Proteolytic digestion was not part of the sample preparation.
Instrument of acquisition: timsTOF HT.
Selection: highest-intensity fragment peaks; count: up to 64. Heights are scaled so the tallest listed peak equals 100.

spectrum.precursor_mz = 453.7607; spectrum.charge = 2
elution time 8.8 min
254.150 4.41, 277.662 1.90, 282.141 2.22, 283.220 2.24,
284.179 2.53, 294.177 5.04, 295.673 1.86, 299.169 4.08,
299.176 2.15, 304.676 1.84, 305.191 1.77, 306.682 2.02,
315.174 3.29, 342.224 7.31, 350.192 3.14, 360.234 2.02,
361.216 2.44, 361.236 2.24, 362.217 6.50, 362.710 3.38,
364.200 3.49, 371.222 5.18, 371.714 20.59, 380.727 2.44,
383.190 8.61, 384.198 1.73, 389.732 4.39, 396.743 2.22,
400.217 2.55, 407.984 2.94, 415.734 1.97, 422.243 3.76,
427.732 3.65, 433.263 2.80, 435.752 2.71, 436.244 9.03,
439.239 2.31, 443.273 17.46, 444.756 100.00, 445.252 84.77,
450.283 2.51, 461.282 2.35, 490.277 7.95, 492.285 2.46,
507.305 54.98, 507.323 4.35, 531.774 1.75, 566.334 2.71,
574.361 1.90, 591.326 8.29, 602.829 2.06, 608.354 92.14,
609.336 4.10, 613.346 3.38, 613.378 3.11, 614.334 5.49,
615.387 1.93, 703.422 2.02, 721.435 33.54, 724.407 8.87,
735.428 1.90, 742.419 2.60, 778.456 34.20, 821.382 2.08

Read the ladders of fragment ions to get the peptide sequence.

The 2+ precursor at m/z 453.7607 corresponds to a neutral mass of 905.507 Da.

From the C-terminus, the y series, with water plus one proton (19.018) as its origin:
y2 294.177: +275.159 = a gap, perhaps F + K
y3 450.283: +156.106 = R
y4 507.305: +57.022 = G
y5 608.354: +101.049 = T
y6 721.435: +113.081 = L/I
y7 778.456: +57.021 = G
Intact peptide (MH+) less the final y ion: 128.06 = Q

With a proton (1.007) as the starting point, the b ladder from the N-terminus reads:
b(n) 299.169: +298.162 = an unassigned stretch
b(n) 400.217: +101.048 = T
b(n) 613.346: +213.129 = a gap, perhaps G + R, or N + V
Last b ion to MH+ minus water: 275.16 = a gap, perhaps F + K

These singly charged ions give only part of the sequence: QGLTGR{275.159}. L = Leu or Ile.

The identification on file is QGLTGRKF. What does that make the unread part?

275.159: KF, 275.163 by calculation
The whole peptide comes to 905.508 Da, against 905.507 measured.

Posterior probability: 99%
Fragment annotation: b3-NH3 = 282.141, y2 = 294.177, y5-H2O^2+ = 295.673, b3 = 299.169, y5^2+ = 304.676, internal-GRK = 342.224, y6^2+ = 361.216, b7-H2O^2+ = 362.217, b7-NH3^2+ = 362.710, b7^2+ = 371.222, y7-H2O^2+ = 380.727, b4-NH3 = 383.190, y7^2+ = 389.732, b4 = 400.217, y3-NH3 = 433.263, b5-H2O = 439.239, internal-TGRK = 443.273, p-H2O^2+ = 444.756, p-NH3^2+ = 445.252, y3 = 450.283, y4-NH3 = 490.277, y4 = 507.305, y5-NH3 = 591.326, y5 = 608.354, b6 = 613.346, y6-H2O = 703.422, y6 = 721.435, b7-NH3 = 724.407, y7 = 778.456